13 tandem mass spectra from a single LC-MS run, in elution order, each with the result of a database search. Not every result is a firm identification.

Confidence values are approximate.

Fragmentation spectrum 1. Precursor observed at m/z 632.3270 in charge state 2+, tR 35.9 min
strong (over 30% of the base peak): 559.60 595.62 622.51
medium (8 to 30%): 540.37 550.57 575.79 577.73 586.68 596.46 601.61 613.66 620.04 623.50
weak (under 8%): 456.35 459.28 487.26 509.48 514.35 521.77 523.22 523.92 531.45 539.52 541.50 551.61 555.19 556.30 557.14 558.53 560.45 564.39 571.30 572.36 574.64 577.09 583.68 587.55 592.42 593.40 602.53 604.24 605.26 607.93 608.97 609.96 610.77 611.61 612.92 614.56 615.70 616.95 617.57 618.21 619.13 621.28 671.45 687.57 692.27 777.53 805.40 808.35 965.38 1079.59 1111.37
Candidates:
#1 IANC[Carbamidomethyl]IVHSTDK[Label:13C(6)] 0.90
Share of listed intensity explained: 11% | Bond coverage: 8 of 10 | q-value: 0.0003 | Precursor neutral mass: 1262.639 Da
What each peak is: 456.35 y4 | 540.37 y9^2 | 575.79 y10^2 | 593.40 y5 | 692.27 y6 | 805.40 y7 | 808.35 b7 | 965.38 y8 | 1079.59 y9 | 1111.37 b10

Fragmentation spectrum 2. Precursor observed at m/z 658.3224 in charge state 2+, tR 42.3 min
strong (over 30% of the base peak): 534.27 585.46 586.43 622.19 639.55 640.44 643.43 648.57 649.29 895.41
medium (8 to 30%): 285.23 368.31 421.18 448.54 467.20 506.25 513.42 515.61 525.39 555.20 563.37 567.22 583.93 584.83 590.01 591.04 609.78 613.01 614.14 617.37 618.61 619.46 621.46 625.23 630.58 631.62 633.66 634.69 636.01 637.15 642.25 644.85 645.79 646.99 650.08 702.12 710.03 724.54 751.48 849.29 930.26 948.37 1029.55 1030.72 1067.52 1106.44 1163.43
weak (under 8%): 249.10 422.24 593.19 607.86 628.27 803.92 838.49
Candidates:
#1 FTGDGSHFVSAGK[Label:13C(6)] 0.99
Share of listed intensity explained: 27% | Bond coverage: 10 of 12 | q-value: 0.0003 | Precursor neutral mass: 1314.630 Da
What each peak is: 249.10 b2 | 368.31 y4 | 421.18 b4 | 467.20 y5 | 534.27 y11^2 | 584.83 y12^2 | 649.29 precursor-18^2 | 702.12 b7 | 751.48 y7 | 838.49 y8 | 849.29 b8 | 895.41 y9 | 930.26 b9-18 | 948.37 b9 | 1067.52 y11 | 1106.44 b11 | 1163.43 b12

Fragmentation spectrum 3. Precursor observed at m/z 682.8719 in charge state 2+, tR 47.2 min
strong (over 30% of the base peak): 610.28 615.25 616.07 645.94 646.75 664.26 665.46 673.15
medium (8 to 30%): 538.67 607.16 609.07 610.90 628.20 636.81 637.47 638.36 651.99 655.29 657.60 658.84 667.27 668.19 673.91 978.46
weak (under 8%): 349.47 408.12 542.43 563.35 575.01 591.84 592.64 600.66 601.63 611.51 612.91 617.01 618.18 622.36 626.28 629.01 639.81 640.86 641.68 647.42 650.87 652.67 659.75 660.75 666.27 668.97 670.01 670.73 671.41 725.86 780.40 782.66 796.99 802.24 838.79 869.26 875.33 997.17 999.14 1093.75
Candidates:
#1 K[Label:13C(6)]HDNWDLTPVK[Label:13C(6)] 0.95
Share of listed intensity explained: 13% | Bond coverage: 3 of 10 | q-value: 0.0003 | Precursor neutral mass: 1363.729 Da
What each peak is: 563.35 y5 | 616.07 y10^2 | 802.24 b6 | 978.46 y8

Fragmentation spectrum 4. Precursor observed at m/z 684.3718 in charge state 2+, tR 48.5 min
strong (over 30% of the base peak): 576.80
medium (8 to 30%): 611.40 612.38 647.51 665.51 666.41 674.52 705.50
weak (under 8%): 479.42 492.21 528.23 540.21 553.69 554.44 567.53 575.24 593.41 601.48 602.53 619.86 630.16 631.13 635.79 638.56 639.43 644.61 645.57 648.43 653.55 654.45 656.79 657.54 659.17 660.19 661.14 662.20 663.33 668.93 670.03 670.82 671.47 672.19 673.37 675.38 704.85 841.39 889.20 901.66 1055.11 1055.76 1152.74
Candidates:
#1 GSAPPGPVPEGQIR[Label:13C(6)] 0.80
Precursor neutral mass: 1366.729 Da
What each peak is: 576.80 y11^2 | 612.38 y12^2 | 645.57 b8-18 | 663.33 b8 | 705.50 y6 | 901.66 y8 | 1055.76 y10

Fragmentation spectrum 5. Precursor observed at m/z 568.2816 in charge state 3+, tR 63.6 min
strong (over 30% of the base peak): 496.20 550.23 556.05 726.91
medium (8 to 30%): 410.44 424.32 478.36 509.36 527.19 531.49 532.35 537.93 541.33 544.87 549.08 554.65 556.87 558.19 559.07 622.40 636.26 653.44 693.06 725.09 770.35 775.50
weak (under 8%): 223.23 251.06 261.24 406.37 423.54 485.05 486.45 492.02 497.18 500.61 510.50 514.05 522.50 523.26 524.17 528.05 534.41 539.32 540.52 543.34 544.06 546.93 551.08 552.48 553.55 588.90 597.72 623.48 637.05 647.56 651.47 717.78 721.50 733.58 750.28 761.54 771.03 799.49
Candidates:
#1 YSFC[Carbamidomethyl]TDHAVLVQTR[Label:13C(6)] 0.99
Share of listed intensity explained: 34% | Bond coverage: 8 of 13 | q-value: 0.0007 | Precursor neutral mass: 1701.823 Da
What each peak is: 223.23 a2 | 251.06 b2 | 410.44 y3 | 509.36 y4 | 510.50 y4 M+1 | 541.33 b9^2 | 558.19 b4 | 622.40 y5 | 623.48 y5 M+1 | 653.44 y11^2 | 721.50 y6 | 726.91 y12^2 | 770.35 y13^2 | 775.50 y7-17

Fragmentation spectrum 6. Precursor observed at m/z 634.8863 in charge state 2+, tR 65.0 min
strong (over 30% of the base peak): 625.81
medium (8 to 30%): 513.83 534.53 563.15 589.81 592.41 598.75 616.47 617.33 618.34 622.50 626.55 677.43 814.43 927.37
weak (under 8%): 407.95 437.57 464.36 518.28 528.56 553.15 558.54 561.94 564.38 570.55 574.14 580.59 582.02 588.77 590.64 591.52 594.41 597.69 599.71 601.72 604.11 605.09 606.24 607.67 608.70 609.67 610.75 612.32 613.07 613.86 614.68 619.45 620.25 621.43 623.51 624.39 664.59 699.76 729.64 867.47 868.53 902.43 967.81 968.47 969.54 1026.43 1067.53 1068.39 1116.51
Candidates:
#1 ELVLHNPVTLK[Label:13C(6)] 0.99
Share of listed intensity explained: 39% | Bond coverage: 7 of 10 | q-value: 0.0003 | Precursor neutral mass: 1267.758 Da
What each peak is: 513.83 y9^2 | 563.15 y5 | 592.41 b5 | 625.81 precursor-18^2 | 677.43 y6 | 814.43 y7 | 902.43 b8 | 927.37 y8 | 1116.51 b10

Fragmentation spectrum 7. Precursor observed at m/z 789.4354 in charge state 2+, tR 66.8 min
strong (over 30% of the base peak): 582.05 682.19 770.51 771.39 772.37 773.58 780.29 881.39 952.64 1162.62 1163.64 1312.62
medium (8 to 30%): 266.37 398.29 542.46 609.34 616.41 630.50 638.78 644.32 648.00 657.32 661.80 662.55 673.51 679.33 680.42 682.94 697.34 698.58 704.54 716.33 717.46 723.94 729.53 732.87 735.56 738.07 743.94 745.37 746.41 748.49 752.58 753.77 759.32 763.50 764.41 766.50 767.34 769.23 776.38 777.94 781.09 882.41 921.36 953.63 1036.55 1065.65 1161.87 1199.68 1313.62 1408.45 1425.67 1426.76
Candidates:
#1 LTSNPLASHDYILK[Label:13C(6)] 0.99
Share of listed intensity explained: 52% | Bond coverage: 12 of 13 | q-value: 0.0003 | Precursor neutral mass: 1576.856 Da
What each peak is: 266.37 y2 | 398.29 b4-18 | 542.46 y4 | 582.05 y10^2 | 609.34 b6-17 | 638.78 y11^2 | 657.32 y5 | 679.33 b7-18 | 680.42 b7-17 | 682.19 y12^2 | 697.34 b7 | 732.87 y13^2 | 766.50 b8-18 | 776.38 y6-18 | 780.29 precursor-18^2 | 881.39 y7 | 882.41 y7 M+1 | 921.36 b9 | 952.64 y8 | 953.63 y8 M+1 | 1036.55 b10 | 1065.65 y9 | 1162.62 y10 | 1163.64 y10 M+1 | 1199.68 b11 | 1312.62 b12 | 1313.62 b12 M+1 | 1425.67 b13 | 1426.76 b13 M+1

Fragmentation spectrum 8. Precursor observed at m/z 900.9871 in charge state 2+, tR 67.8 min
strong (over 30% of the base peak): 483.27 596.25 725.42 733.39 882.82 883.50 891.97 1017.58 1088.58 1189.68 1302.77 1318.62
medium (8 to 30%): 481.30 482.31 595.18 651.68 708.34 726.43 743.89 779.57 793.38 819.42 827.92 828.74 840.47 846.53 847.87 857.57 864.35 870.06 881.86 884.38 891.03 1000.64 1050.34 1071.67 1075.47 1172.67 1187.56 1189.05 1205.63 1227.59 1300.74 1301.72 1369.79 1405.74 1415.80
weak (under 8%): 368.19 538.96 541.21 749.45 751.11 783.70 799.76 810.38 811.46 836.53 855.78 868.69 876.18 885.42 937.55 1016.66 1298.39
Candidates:
#1 ENAALLTANGLHLSQSR[Label:13C(6)] 0.99
Share of listed intensity explained: 50% | Bond coverage: 13 of 16 | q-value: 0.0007 | Precursor neutral mass: 1799.960 Da
What each peak is: 368.19 b4-18 | 481.30 b5-18 | 483.27 y4 | 596.25 y5 | 708.34 y13^2 | 733.39 y6 | 743.89 y14^2 | 779.57 y15^2 | 836.53 y16^2 | 846.53 y7 | 891.97 precursor-18^2 | 937.55 b10-18 | 1017.58 y9 | 1088.58 y10 | 1172.67 y11-17 | 1187.56 b12-18 | 1189.68 y11 | 1205.63 b12 | 1300.74 b13-18 | 1302.77 y12 | 1318.62 b13 | 1405.74 b14 | 1415.80 y13

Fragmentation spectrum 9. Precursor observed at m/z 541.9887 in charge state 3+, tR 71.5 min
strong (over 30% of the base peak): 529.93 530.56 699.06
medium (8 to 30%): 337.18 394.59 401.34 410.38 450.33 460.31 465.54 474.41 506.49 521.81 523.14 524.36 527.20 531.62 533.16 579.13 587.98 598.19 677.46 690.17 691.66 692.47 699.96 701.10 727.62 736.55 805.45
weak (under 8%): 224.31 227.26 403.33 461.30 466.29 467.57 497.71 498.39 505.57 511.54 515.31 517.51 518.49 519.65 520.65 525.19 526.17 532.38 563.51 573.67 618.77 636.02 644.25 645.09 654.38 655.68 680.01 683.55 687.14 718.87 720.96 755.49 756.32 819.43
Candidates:
#1 LPHLAGTEQNLLLAK[Label:13C(6)] 0.99
Share of listed intensity explained: 20% | Bond coverage: 7 of 14 | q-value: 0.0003 | Precursor neutral mass: 1622.944 Da
What each peak is: 337.18 y3 | 401.34 b8-18^2 | 403.33 y7^2 | 410.38 b8^2 | 450.33 y4 | 474.41 b9^2 | 563.51 y5 | 587.98 b11^2 | 677.46 y6 | 690.17 b7 | 727.62 b14-18^2 | 736.55 b14^2 | 805.45 y7 | 819.43 b8

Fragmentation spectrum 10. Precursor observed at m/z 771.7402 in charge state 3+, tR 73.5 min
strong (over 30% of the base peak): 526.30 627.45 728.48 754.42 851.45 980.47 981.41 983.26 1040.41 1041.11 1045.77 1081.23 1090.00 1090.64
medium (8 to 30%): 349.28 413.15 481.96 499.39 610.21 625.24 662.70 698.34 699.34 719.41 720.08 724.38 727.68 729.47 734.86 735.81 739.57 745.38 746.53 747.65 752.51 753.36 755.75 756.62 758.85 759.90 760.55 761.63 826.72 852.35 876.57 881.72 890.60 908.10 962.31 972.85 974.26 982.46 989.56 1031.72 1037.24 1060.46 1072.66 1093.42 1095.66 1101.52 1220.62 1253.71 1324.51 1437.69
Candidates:
#1 K[Label:13C(6)]VDGQQTIIAC[Carbamidomethyl]IESHQFQAK[Label:13C(6)] 0.99
Share of listed intensity explained: 50% | Bond coverage: 14 of 19 | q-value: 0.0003 | Precursor neutral mass: 2312.199 Da
What each peak is: 349.28 b3 | 499.39 y4 | 627.45 y5 or y10^2 | 719.41 y12^2 | 745.38 b7-18 | 826.72 y14^2 | 851.45 y7 | 852.35 y7 M+1 | 876.57 b8 | 890.60 y15^2 | 908.10 b16^2 | 980.47 y8 | 983.26 y17^2 | 989.56 b9 | 1040.41 y18^2 | 1045.77 b18^2 | 1060.46 b10 | 1081.23 b19^2 | 1090.00 y19^2 | 1093.42 y9 | 1220.62 b11 | 1253.71 y10 | 1324.51 y11 | 1437.69 y12

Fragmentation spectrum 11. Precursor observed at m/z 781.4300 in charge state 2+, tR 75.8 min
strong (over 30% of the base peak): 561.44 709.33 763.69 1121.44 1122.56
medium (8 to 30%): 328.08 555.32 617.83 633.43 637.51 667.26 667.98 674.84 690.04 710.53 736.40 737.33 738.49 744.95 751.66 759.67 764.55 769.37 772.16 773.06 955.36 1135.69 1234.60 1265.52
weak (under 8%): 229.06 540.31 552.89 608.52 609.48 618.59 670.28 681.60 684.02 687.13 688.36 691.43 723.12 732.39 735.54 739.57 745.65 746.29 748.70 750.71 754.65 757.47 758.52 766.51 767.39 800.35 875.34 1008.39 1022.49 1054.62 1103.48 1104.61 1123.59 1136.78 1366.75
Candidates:
#1 VEVLPSHLFLC[Carbamidomethyl]NK[Label:13C(6)] 0.99
Share of listed intensity explained: 41% | Bond coverage: 7 of 12 | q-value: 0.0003 | Precursor neutral mass: 1560.845 Da
What each peak is: 229.06 b2 | 328.08 b3 | 540.31 y4 | 561.44 y9^2 | 617.83 y10^2 | 667.26 y11^2 | 670.28 y5-17 | 687.13 y5 | 772.16 precursor-18^2 | 800.35 y6 | 875.34 b8 | 1022.49 b9 | 1103.48 y9-18 | 1104.61 y9-17 | 1121.44 y9 | 1122.56 y9 M+1 | 1135.69 b10 | 1136.78 b10 M+1 | 1234.60 y10

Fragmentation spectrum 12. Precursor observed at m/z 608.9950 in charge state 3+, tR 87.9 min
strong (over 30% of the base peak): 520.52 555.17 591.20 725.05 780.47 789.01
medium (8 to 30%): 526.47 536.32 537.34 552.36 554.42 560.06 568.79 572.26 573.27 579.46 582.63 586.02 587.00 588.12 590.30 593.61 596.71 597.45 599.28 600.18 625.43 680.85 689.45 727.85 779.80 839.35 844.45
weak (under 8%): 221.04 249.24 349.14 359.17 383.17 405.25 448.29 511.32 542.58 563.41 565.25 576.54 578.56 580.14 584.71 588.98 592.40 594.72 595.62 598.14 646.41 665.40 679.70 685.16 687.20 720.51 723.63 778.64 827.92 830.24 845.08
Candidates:
#1 FTQAQLDSGLVLFSHR[Label:13C(6)] 0.99
Share of listed intensity explained: 36% | Bond coverage: 10 of 15 | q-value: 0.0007 | Precursor neutral mass: 1823.963 Da
What each peak is: 221.04 a2 | 249.24 b2 | 349.14 a3 | 359.17 b3-18 | 405.25 y3 | 448.29 b4 | 511.32 y9^2 | 526.47 y14^3 | 552.36 y4 | 568.79 y10^2 | 625.43 y11^2 | 665.40 y5 | 689.45 b6 or y12^2 | 725.05 y13^2 | 789.01 y14^2 | 839.35 y15^2

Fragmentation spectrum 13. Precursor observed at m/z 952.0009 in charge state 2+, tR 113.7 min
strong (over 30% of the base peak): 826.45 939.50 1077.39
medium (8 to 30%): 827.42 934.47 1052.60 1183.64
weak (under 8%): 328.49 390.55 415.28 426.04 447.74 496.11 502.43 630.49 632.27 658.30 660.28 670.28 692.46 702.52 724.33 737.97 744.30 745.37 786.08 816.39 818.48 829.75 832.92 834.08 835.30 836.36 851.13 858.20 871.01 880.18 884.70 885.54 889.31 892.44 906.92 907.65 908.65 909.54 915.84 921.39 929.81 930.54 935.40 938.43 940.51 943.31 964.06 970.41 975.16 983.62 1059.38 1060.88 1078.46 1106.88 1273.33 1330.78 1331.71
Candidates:
#1 LAMQEFMILPVGASSFR[Label:13C(6)] 0.99
Share of listed intensity explained: 59% | Bond coverage: 7 of 16 | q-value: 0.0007 | Precursor neutral mass: 1901.987 Da
What each peak is: 415.28 y3 | 502.43 y4 | 630.49 y6 | 692.46 a6 | 826.45 y8 | 827.42 y8 M+1 | 939.50 y9 | 940.51 y9 M+1 | 1052.60 y10 | 1059.38 b9-18 | 1077.39 b9 | 1078.46 b9 M+1 | 1183.64 y11

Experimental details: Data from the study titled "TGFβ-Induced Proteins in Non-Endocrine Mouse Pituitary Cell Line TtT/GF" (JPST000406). The sample originates from Mus musculus. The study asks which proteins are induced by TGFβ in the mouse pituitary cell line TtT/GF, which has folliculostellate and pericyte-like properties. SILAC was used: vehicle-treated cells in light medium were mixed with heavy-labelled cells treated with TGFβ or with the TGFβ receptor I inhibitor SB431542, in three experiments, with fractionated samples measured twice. Sample conditions: strain: TtT/GF; material: cultured cells; silac mix: vehicle (light) and TGFβ (heavy); fraction: fraction 15. The protease used was trypsin. MS used: LTQ Orbitrap. Fragments were measured at unit resolution, so match them within 0.5 m/z.